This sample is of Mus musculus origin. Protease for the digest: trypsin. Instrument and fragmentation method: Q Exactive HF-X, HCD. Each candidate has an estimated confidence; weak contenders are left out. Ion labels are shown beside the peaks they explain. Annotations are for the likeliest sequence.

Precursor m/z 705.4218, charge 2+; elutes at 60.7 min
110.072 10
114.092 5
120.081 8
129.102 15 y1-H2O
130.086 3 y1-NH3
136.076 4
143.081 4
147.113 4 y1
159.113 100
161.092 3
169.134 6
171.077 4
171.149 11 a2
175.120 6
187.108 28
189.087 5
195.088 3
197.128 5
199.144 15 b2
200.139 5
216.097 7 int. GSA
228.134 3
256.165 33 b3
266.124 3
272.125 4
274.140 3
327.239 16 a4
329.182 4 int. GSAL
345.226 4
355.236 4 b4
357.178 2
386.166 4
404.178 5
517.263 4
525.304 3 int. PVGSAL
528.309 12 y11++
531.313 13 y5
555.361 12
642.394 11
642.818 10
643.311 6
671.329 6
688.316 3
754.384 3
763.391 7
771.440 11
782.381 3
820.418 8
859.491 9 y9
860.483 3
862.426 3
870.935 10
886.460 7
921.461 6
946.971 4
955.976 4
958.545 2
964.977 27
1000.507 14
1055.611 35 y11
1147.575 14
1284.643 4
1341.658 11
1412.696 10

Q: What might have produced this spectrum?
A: VVGVPVGSALPSTVK (high, 99%)